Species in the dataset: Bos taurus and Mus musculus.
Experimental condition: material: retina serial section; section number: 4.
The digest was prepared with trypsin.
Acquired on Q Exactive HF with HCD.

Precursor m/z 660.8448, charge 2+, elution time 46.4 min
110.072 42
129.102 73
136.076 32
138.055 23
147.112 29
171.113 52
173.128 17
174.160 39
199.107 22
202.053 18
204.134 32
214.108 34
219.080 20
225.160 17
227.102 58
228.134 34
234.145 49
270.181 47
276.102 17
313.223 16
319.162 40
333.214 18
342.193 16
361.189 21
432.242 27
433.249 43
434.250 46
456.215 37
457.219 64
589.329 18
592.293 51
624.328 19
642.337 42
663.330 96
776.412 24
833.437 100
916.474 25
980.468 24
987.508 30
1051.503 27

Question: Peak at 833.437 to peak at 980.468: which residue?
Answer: Between the peaks lies a gap of 147.031, matching methionine (M) with oxidation, for which the residue mass is 147.035.

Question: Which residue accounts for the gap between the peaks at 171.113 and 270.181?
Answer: They sit 99.068 apart, and that matches valine (V) (residue mass 99.068).

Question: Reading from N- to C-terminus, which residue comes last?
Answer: Lysine, symbol K.

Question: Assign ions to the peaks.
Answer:
y9 833.437
y7 663.330
y1-H2O 129.102
b2 171.113
y6 592.293
y2 234.145
b3 270.181
internal GVA 228.134
y11-CH4SO 987.508
y1 147.112
y11 1051.503
y10-CH4SO 916.474
y10 980.468
y8 776.412
y3 333.214
internal AM[+15.9949]G 276.102

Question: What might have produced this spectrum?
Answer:
#1 IGVAM[+15.9949]GIAGSDVSK (99%)

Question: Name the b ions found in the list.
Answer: b2 and b3.

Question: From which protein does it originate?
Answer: Sodium/potassium-transporting ATPase subunit alpha-1 (ATP1A1, Q08DA1, Bos taurus), residues 728 to 741 (shared; other genes: 2).

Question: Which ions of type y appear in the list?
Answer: y1, y2, y3, y6, y7, y8, y9, y10 and y11.

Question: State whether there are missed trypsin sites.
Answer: Zero.